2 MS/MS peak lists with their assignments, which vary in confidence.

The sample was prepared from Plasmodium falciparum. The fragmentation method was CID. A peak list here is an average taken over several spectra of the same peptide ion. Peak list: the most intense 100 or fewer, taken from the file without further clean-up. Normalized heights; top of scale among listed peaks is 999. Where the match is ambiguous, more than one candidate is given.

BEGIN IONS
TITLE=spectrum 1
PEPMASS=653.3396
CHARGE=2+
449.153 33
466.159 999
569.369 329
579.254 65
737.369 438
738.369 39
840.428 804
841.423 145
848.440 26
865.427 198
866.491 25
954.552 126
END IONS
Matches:
  LTLLQTGINADM(ox) - fairly confident
Share of listed intensity explained: 47%
Annotated peaks: 466.159 [y4], 569.369 [b5], 579.254 [y5], 954.552 [b9]

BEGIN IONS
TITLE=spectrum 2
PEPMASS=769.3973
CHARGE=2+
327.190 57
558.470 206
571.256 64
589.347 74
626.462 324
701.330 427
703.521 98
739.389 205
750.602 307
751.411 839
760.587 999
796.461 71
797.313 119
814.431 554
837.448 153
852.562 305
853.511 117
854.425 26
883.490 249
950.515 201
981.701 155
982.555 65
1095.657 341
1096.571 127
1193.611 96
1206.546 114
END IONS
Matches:
  TDKNEIIS(ph)PLLSK - leaning
  TDKNEIISPLLS(ph)K - doubtful
Too few site-determining ions to place the modification firmly.
Annotated peaks (best match): 571.256 [b5-NH3], 701.330 [b6], 814.431 [b7], 837.448 [y7], 852.562 [y8-H3PO4], 950.515 [y8], 1095.657 [y10-H3PO4], 1193.611 [y10]